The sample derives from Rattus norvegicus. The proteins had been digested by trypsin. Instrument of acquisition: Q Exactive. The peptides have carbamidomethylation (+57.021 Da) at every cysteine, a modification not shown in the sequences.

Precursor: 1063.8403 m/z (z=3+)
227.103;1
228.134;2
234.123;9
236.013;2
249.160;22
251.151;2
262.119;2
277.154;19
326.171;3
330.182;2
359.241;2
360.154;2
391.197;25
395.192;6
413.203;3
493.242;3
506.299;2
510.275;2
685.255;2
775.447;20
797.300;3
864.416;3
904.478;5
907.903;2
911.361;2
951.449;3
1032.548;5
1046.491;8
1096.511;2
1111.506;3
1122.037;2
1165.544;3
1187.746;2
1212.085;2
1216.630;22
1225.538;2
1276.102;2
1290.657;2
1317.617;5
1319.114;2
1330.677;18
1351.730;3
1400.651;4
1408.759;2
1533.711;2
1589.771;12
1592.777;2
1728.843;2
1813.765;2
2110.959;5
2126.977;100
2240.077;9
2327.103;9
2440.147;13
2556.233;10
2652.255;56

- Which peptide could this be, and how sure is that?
  YLNFPDLSLPESSHGSDNPSGAEPTAFLAR (confident)

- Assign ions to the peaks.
  2126.977: y21, 2652.255: y26, 391.197: b3, 249.160: a2, 1216.630: y12, 775.447: y7, 277.154: b2, 1330.677: y13, 2440.147: y24, 1589.771: y16, 2327.103: y23, 234.123: internal NF-CO, 2240.077: y22, 1032.548: y10, 1317.617: y26-H2O++, 904.478: y8, 326.171: internal PDL, 413.203: internal PDLS, 228.134: internal LN, 1212.085: y24-NH3++, 262.119: internal NF, 360.154: internal FPD, 359.241: y3, 227.103: internal PE

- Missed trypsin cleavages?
  No missed cleavages.

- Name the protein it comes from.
  F-BAR and double SH3 domains protein 1 (Fchsd1, A6J3E2), residues 523 to 552 (other genes whose proteins hold it: 1).